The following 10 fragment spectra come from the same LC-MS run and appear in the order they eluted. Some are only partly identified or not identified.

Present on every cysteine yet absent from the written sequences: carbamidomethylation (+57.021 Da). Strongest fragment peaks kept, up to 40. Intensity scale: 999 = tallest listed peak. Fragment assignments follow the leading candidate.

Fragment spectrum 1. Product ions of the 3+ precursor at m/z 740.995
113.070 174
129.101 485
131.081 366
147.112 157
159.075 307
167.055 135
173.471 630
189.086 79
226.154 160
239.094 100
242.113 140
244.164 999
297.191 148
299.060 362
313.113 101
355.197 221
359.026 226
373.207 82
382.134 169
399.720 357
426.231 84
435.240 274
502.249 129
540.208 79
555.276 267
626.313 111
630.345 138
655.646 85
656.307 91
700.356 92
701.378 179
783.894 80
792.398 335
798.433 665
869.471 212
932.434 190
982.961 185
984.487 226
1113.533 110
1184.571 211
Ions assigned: y(1) +K at 147.112, y(5) at 630.345, b(6) at 700.356, y(1)-H2O at 129.101, b(12)-H3PO4 at 1184.571
Putative peptide: KSCQPVTLS(ph)GSGT(ph)QEPEKK
ID confidence: less likely, 15%
Also possible: KSCQPVTLSGS(ph)GT(ph)QEPEKK (less likely, 10%); KSCQPVTLS(ph)GS(ph)GTQEPEKK (less likely, 10%); KSCQPVT(ph)LS(ph)GSGTQEPEKK (less likely, 5%)
These differ only in where the modification sits.

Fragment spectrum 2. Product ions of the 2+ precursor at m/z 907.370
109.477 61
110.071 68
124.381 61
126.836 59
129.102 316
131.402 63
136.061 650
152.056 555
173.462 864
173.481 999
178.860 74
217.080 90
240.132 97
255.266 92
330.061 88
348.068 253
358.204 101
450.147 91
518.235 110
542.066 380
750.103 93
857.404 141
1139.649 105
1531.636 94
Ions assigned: y(3) +PNK at 358.204, y(4) +C at 518.235, y(7) +PEI at 857.404, b(2) +SE at 217.080, y(1)-H2O at 129.102
Putative peptide: SETSSNPSS(ph)PEICPNK
ID confidence: about even, 45%
Also possible: SETSSNPS(ph)SPEICPNK (less likely, 15%); SETSS(ph)NPSSPEICPNK (less likely, 10%); SETS(ph)SNPSSPEICPNK (less likely, 10%)
These differ only in where the modification sits.

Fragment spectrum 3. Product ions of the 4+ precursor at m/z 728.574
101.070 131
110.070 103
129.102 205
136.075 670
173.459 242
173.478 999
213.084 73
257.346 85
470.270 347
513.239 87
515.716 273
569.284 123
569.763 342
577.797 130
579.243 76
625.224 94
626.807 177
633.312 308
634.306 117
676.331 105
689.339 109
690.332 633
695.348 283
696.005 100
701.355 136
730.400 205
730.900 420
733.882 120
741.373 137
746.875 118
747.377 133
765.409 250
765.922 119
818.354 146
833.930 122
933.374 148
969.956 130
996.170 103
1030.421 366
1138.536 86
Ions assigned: y(5) at 634.306, b(7) at 741.373, b(11)++ at 569.284, b(12)++ +Q at 633.312, b(13)++ +N at 690.332, b(14)++ +L at 746.875, y(1)-H2O at 129.102, y(7)-H3PO4 at 818.354, y(8)-H3PO4 at 933.374, y(9)-H3PO4 at 1030.421, y(9)-H3PO4++ at 515.716, a(2) at 101.070, immonium H at 110.070, immonium Y at 136.075, b(14)++ isotope at 747.377
Putative peptide: AGIPQHHPPMAQNLQYPDDS(ph)DDEKK
ID confidence: highly likely, 90%
Protein match: Nectin-1 (NECTIN1, Q15223)

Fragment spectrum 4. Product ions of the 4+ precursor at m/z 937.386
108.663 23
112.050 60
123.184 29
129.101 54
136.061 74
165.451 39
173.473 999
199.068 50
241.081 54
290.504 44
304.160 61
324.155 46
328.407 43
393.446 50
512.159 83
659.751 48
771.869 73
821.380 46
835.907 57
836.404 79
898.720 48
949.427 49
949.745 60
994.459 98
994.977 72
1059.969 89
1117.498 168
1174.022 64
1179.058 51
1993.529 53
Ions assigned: y(2) +ER at 304.160, y(12)++ at 771.869, y(13)++ +K at 835.907, y(16)++ +TSE at 994.459, y(17)++ +M at 1059.969, y(18)++ +D at 1117.498, y(19)++ +I at 1174.022, b(2)-H3PO4 at 199.068, y(13)++ isotope at 836.404
Putative peptide: ES(ph)ESDQEQEEEIDMTSEKNPQDEQERIEER
ID confidence: about even, 55%
Also possible: ESES(ph)DQEQEEEIDMTSEKNPQDEQERIEER (less likely, 35%)
These differ only in where the modification sits.

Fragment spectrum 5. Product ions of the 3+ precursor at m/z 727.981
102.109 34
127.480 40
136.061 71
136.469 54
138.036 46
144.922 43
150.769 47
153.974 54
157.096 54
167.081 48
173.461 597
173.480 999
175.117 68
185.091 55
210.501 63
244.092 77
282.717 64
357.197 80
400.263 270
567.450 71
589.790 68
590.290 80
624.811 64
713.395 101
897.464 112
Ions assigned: y(1) +R at 175.117, y(3) +PK at 400.263, y(6) +PTD at 713.395, y(6)++ at 357.197, y(8) +PS at 897.464
Putative peptide: MGPSSSPIPS(ph)PS(ph)PSPTDPKR
ID confidence: less likely, 15%
Also possible: MGPSSS(ph)PIPSPS(ph)PSPTDPKR (less likely, 10%); MGPSSS(ph)PIPS(ph)PSPSPTDPKR (less likely, 10%)
These differ only in where the modification sits.

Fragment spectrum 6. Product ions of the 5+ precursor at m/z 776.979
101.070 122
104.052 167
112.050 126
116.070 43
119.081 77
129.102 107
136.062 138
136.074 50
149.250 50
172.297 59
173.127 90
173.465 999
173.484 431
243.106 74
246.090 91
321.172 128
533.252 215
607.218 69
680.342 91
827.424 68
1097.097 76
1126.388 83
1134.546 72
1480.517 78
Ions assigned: y(3) +SSK at 321.172, y(5) +PD at 533.252, y(11) at 1134.546, y(13)++ +PQ at 680.342, b(2) +MN at 246.090, y(1)-H2O at 129.102, immonium Q at 101.070, immonium M at 104.052
Putative peptide: MNQLLSRT(ph)PALS(ph)PQRPLTTQQPQSGTLKDPDSSK
ID confidence: less likely, 20%
Also possible: MNQLLS(ph)RTPALS(ph)PQRPLTTQQPQSGTLKDPDSSK (less likely, 10%)
These differ only in where the modification sits.

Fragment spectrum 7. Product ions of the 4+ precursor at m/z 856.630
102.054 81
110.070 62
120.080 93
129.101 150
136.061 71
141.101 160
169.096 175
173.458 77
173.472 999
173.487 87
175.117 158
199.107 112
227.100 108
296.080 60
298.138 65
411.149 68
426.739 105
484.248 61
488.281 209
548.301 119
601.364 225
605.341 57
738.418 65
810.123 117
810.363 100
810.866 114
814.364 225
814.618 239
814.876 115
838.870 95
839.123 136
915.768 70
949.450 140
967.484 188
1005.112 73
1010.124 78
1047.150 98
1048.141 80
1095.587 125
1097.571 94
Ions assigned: y(1) +R at 175.117, y(4) +AIE at 488.281, y(5) +L at 601.364, y(6) +H at 738.418, y(7)++ +N at 426.739, y(8) +D at 967.484, y(8)++ at 484.248, y(9) +K at 1095.587, y(9)++ at 548.301, y(28)++++ at 838.870, b(2) +AP at 169.096, b(3) +E at 298.138, a(2) at 141.101, immonium E at 102.054, immonium H at 110.070, immonium F at 120.080, y(28)++++ isotope at 839.123
Putative peptide: APES(ph)DTGDEDQDQERDTVFLKDNHLAIER
ID confidence: about even, 50%
Also possible: APESDT(ph)GDEDQDQERDTVFLKDNHLAIER (less likely, 25%); APESDTGDEDQDQERDT(ph)VFLKDNHLAIER (less likely, 15%)
These differ only in where the modification sits.
Protein match: Band 4.1-like protein 1 (EPB41L1, Q9H4G0)

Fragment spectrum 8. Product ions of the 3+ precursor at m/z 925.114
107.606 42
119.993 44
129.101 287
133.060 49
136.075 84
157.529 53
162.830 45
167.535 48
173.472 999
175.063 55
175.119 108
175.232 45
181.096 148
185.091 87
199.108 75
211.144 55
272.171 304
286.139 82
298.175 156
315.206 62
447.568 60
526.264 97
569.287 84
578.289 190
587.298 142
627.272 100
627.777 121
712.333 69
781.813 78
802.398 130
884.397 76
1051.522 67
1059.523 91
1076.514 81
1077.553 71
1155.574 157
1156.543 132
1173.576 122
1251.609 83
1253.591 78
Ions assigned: y(1) +R at 175.119, y(2) +P at 272.171, y(10)++ at 627.272, b(2) +SP at 185.091, b(3) +L at 298.175, b(11) at 1051.522, b(11)++ at 526.264, b(13) +VT at 1251.609, y(10)-H3PO4 at 1155.574, y(10)-H3PO4++ at 578.289, immonium Y at 136.075, y(10)++ isotope at 627.777
Putative peptide: SPLLSASHSGNVTPTAPPYLQESS(ph)PR
ID confidence: about even, 55%
Also possible: SPLLSASHSGNVT(ph)PTAPPYLQESSPR (less likely, 15%); SPLLSASHSGNVTPTAPPYLQES(ph)SPR (less likely, 15%); SPLLSASHSGNVTPT(ph)APPYLQESSPR (less likely, 5%)
These differ only in where the modification sits.
Protein match: Type 2 phosphatidylinositol 4,5-bisphosphate 4-phosphatase (PIP4P2, Q8N4L2)

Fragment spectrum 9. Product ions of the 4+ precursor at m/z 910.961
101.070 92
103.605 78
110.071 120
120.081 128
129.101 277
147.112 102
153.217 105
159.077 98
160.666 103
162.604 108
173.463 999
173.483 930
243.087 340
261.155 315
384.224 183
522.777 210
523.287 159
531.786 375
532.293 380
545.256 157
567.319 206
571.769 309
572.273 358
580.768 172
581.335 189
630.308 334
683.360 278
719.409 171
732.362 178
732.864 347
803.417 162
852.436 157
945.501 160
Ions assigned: y(1) +K at 147.112, y(2) +N at 261.155, y(8) at 803.417, y(10) +AA at 945.501, b(9)++ at 545.256, b(10)++ +A at 580.768, b(11)++ +V at 630.308, b(13)++ +FG at 732.362, y(1)-H2O at 129.101, b(5)-H3PO4 at 567.319, b(7)-H3PO4++ at 384.224, b(10)-H3PO4++ at 531.786, b(10)-H2O++ at 571.769, b(10)-NH3++ at 572.273, b(13)-H3PO4++ at 683.360, internal-SA at 159.077, immonium Q at 101.070, immonium H at 110.071, immonium F at 120.081, b(10)-H3PO4++ isotope at 532.293
Putative peptide: RILS(ph)DVTHSAVFGVPASKS(ph)TQLLQAAAAEASLNK
ID confidence: less likely, 30%
Also possible: RILS(ph)DVTHSAVFGVPAS(ph)KSTQLLQAAAAEASLNK (less likely, 30%); RILS(ph)DVTHSAVFGVPASKST(ph)QLLQAAAAEASLNK (less likely, 15%)
These differ only in where the modification sits.

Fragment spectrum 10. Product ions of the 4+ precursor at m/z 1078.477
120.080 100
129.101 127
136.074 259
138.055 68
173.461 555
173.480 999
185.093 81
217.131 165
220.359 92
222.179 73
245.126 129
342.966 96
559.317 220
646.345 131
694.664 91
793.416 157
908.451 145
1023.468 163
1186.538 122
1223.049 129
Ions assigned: -
Putative peptide: not identified

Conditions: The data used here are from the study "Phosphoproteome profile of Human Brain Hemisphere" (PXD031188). The biological material was derived from Homo sapiens. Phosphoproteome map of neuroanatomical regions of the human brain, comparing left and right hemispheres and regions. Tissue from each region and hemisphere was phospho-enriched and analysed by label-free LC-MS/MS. Conditions of this sample: material: brain, frontal cortex; hemisphere: left; extract: TiO2 phosphopeptide enrichment. Cleavage enzyme: trypsin. Instrument: Orbitrap Fusion (fragmentation by HCD).